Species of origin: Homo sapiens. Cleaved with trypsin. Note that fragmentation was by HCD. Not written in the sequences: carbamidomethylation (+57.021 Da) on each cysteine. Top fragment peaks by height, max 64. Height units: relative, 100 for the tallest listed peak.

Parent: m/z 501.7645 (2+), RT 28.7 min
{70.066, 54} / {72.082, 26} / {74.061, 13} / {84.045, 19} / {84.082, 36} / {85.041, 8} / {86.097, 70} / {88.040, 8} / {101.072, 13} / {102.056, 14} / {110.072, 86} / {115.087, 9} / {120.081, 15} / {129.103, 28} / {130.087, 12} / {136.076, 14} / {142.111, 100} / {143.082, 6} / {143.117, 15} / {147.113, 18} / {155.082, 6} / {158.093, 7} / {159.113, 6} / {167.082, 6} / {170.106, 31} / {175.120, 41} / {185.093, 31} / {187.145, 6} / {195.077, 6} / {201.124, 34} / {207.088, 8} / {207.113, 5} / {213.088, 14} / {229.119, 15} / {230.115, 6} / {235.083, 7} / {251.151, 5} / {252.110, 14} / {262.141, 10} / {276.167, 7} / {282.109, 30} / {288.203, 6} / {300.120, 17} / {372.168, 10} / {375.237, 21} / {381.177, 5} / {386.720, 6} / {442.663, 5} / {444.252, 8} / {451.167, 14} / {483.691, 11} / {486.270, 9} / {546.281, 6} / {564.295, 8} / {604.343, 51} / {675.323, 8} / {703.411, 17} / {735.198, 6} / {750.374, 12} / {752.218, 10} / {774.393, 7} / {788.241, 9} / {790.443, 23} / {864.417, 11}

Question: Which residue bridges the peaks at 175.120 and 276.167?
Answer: gap=101.047; residue=threonine (T); residue mass=101.048

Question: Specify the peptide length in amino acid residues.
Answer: Its length is 9 residues.

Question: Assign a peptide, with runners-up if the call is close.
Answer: DPSVTQVTR
Confidence in the match: 99%

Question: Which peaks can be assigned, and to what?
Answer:
mz,ion
70.066,P immonium
72.082,V immonium
74.061,T immonium
84.045,Q-NH3 immonium
88.040,a1
101.072,Q immonium
158.093,y1-NH3
175.120,y1
185.093,a2
195.077,b2-H2O
213.088,b2
276.167,y2
282.109,b3-H2O
300.120,b3
375.237,y3
381.177,b4-H2O
386.720,y7-H2O++
444.252,y8++
486.270,y4-NH3
604.343,y5
703.411,y6
790.443,y7

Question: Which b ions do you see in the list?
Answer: b2 and b3.